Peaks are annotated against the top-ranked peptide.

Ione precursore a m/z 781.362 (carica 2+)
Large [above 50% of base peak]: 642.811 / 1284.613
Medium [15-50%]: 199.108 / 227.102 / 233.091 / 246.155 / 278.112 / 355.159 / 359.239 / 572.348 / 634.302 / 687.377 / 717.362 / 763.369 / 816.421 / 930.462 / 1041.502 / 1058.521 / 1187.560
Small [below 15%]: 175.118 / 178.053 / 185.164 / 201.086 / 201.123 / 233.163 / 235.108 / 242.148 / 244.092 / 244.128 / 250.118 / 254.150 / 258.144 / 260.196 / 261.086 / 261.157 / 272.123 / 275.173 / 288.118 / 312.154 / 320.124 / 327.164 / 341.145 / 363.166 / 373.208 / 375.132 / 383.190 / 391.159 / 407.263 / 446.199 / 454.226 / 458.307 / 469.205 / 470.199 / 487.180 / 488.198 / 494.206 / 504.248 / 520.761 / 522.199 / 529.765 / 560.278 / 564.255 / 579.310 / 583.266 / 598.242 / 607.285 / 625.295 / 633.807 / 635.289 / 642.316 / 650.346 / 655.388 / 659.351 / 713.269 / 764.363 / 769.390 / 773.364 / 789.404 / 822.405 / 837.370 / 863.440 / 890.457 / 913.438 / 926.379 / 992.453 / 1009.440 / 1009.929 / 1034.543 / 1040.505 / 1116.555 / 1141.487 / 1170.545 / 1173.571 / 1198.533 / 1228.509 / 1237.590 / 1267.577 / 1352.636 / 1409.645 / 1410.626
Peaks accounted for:
y1	175.118
y2	246.155
y3	359.239
y4	458.307
y5	572.348
y6	687.377
y7	816.421
y8	930.462
y9	1058.521
y9^2+	529.765
y10	1187.560
y11	1284.613
y11^2+	642.811
b2	278.112
y8-NH3	913.438
y9-H2O	1040.505
y9-NH3	1041.502
y9-H2O^2+	520.761
y10-NH3	1170.545
y11-NH3	1267.577
y11-H2O^2+	633.807
y11-NH3^2+	634.302
b2-NH3	261.086
b4-NH3	487.180
a2	250.118
int. PE-CO	199.108
int. PE	227.102
int. NE	244.092
int. NPE	341.145
int. PEQ	355.159
int. NPEQ	469.205
int. PEQNE	598.242
int. PEQNED	713.269
Leading candidate: YNPEQNEDNVLAR - 0.99
Explained intensity: 59% | Observed mass: 1560.709 Da | Cleavage: one end was not made by the enzyme

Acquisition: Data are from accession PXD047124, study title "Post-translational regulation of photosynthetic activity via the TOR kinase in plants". Organism: Nicotiana benthamiana. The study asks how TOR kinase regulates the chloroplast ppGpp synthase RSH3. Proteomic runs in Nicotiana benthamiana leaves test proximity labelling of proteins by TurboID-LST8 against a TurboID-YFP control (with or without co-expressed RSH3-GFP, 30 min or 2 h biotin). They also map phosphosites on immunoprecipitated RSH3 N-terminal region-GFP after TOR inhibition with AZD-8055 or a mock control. Sample conditions: material: leaf; treatment: biotin labelling; extract: streptavidin enrichment of biotinylated proteins. Peptides were generated by digestion with trypsin. For these measurements the instrument was Q Exactive and fragmentation was done by HCD.